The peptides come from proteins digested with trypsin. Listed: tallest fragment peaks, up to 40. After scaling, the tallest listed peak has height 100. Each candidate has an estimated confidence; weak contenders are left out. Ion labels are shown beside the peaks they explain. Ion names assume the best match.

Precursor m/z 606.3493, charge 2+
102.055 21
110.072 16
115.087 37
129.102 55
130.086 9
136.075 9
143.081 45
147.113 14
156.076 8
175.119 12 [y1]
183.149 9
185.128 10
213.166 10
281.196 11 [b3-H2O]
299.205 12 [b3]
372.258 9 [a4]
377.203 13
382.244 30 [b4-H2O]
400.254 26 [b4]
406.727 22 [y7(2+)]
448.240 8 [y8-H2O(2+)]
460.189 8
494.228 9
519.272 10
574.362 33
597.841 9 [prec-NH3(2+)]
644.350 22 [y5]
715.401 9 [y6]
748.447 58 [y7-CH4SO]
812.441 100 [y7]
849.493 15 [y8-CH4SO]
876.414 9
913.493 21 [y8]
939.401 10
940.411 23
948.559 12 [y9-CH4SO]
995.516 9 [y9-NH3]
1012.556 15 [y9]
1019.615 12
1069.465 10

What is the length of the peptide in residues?
Peptide length = 11 residues.

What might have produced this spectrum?
KAVTPAPPM[+15.9949]KR (99%)

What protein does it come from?
NADH dehydrogenase [ubiquinone] 1 alpha subcomplex subunit 7 (Ndufa7, Q9Z1P6), residues 93 to 103.

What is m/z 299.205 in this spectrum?
The ion observed at m/z 299.205 is b3. It represents the first 3 residues (KAV), charge 1+.

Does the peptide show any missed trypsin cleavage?
Missed cleavage count: 2; located after K1 and K10.